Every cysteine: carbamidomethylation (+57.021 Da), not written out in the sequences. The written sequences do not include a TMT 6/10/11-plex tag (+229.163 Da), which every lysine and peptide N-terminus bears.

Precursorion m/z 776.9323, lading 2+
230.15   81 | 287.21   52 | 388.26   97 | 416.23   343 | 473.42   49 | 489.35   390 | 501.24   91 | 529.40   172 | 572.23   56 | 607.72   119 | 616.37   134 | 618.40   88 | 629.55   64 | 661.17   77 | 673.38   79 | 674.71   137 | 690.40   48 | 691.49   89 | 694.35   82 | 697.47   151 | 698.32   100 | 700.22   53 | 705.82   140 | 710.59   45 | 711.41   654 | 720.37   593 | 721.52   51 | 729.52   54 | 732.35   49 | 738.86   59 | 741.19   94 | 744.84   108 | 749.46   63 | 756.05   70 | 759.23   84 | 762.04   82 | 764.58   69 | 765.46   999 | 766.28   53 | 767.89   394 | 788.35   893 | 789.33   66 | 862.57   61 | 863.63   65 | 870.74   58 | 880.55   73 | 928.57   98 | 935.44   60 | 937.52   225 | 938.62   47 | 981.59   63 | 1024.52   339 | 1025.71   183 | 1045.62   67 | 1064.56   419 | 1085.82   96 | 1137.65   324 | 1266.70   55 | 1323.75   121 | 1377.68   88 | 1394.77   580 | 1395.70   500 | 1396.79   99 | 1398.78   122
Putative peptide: GELSGDFEKL, almost certain, 99%
Modifications: only the fixed ones | Monoisotopic mass: 1551.8550 Da | Mass error: -3.2 ppm | Bond coverage: 9 of 9
Marked peaks: 287.21 b(1), 388.26 a(2), 416.23 b(2), 489.35 y(2), 501.24 a(3), 529.40 b(3), 616.37 b(4), 618.40 y(3), 673.38 b(5), 711.41 b(9)^2, 765.46 y(4), 766.28 y(4) M+1, 767.89 precursor-H2O^2, 788.35 b(6), 789.33 b(6) M+1, 862.57 y(5)-H2O, 880.55 y(5), 935.44 b(7), 937.52 y(6), 938.62 y(6) M+1, 1024.52 y(7), 1025.71 y(7) M+1, 1064.56 b(8), 1137.65 y(8), 1266.70 y(9)

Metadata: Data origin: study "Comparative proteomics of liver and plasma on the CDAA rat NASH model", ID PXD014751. The sample was sourced from Rattus norvegicus. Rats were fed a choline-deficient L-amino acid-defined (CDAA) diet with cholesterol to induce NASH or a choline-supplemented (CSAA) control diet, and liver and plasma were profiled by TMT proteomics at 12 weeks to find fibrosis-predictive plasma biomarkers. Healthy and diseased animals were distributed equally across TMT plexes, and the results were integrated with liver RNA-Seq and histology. Conditions of this sample: strain: Han Wistar (RjHan:WI); time: 12 weeks on diet; diet: CDAA and CSAA animals mixed in one TMT plex. The peptides come from proteins digested with trypsin. These are CID spectra acquired on Orbitrap Fusion Lumos. The fragment scans are low resolution (about ±0.5 m/z).